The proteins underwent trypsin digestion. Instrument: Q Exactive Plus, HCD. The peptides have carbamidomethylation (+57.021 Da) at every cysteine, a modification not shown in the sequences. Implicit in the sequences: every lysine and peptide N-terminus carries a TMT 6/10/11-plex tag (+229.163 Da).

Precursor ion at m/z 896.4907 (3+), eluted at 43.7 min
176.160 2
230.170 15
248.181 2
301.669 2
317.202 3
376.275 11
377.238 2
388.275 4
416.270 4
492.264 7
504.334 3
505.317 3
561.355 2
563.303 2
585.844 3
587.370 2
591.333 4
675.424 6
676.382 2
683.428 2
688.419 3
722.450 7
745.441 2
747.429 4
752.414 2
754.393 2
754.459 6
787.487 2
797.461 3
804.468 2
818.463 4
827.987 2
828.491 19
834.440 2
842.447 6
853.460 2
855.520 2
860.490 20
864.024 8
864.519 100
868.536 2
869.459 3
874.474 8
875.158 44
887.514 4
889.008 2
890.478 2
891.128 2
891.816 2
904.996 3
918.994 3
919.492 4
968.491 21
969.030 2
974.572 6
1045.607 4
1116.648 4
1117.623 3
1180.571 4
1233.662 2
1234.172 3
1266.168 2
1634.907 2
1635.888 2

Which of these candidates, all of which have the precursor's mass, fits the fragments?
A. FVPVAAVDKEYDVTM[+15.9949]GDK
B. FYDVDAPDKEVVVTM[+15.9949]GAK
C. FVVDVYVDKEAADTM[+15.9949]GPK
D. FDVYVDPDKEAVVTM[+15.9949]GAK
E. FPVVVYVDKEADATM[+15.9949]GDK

Option D. Counting the matched b and y ions gives 2 for A, 7 for B, 2 for C, 13 for D and 2 for E.

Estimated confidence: 99%
Matched peaks:
mz,ion
230.170,cleaved tag
376.275,y1
377.238,b1
492.264,b2
504.334,y3
587.370,y4-CH4SO
591.333,b3
688.419,y5-CH4SO
745.441,y10-H2O++
752.414,y5
754.393,b4
787.487,y6-CH4SO
828.491,y12-CH4SO++
853.460,b5
860.490,y12++
869.459,b11++
875.158,prec-CH4SO+++
890.478,prec-H2O+++
918.994,b12++
919.492,b12++ isotope
968.491,b6
1180.571,b8